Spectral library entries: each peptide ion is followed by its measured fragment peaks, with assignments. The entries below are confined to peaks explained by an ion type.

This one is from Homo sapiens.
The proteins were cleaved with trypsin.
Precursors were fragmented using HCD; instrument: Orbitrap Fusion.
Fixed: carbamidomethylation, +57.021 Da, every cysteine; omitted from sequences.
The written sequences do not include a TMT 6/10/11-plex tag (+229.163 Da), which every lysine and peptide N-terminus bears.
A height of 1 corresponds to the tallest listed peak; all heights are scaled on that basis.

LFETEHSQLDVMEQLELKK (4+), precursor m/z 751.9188
• 120.08 — 0.37 <imm(F)>
• 216.10 — 0.14 <internal SQ>
• 230.17 — 0.97 <whole tag>
• 343.25 — 0.19 <b1>
• 376.27 — 1.00 <y1>
• 493.76 — 0.27 <b6++>
• 528.27 — 0.23 <b7-H2O++>
• 537.28 — 0.32 <b7++>
• 592.30 — 0.21 <b8-H2O++>
• 601.31 — 0.11 <b8++>
• 601.80 — 0.16 <b8++ M+1>
• 608.90 — 0.15 <y6++>
• 619.37 — 0.14 <b3>
• 673.42 — 0.17 <y7++>
• 715.36 — 0.35 <b10++>
• 720.41 — 0.20 <b4>
• 738.94 — 0.23 <y8++>
• 788.48 — 0.16 <y9++>
• 821.46 — 0.15 <a5>
• 845.99 — 0.20 <y10++>
• 849.45 — 0.73 <b5>
• 902.54 — 0.15 <y11++>
Confidence: almost certain

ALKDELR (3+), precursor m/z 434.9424
• 158.09 — 0.21 <y1-NH3>
• 175.12 — 0.66 <y1>
• 230.17 — 1.00 <whole tag>
• 273.21 — 0.07 <a1>
• 288.20 — 0.44 <y2>
• 301.21 — 0.08 <b1>
• 417.24 — 0.24 <y3>
• 443.79 — 0.41 <b4++>
• 508.31 — 0.46 <b5++>
Confidence: highly likely

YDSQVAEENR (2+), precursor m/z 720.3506
• 158.09 — 0.16 <y1-NH3>
• 175.12 — 0.67 <y1>
• 201.08 — 0.12 <internal AE>
• 230.17 — 1.00 <whole tag>
• 272.13 — 0.37 <y2-NH3>
• 289.16 — 0.76 <y2>
• 365.24 — 0.17 <a1>
• 393.23 — 0.22 <b1>
• 418.20 — 0.30 <y3>
• 508.26 — 0.67 <b2>
• 595.29 — 0.25 <b3>
• 618.28 — 0.18 <y5>
• 695.36 — 0.26 <a4>
• 717.35 — 0.13 <y6>
• 723.35 — 0.97 <b4>
• 794.43 — 0.12 <a5>
• 822.42 — 0.50 <b5>
• 893.45 — 0.40 <b6>
• 932.44 — 0.92 <y8>
• 1022.50 — 0.31 <b7>
• 1047.47 — 0.23 <y9>
• 1151.54 — 0.17 <b8>
Confidence: almost certain

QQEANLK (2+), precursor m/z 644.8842
• 230.17 — 1.00 <whole tag>
• 330.23 — 0.18 <a1>
• 358.23 — 0.34 <b1>
• 376.28 — 0.31 <y1>
• 458.29 — 0.06 <a2>
• 486.29 — 0.20 <b2>
• 489.36 — 0.12 <y2>
• 587.34 — 0.12 <a3>
• 603.40 — 0.17 <y3>
• 615.33 — 0.26 <b3>
• 636.37 — 0.13 <prec-NH3++>
• 658.37 — 0.06 <a4>
• 674.44 — 0.22 <y4>
• 686.37 — 0.14 <b4>
• 800.41 — 0.28 <b5>
• 803.48 — 0.12 <y5>
• 913.50 — 0.16 <b6>
• 931.53 — 0.24 <y6>
Confidence: almost certain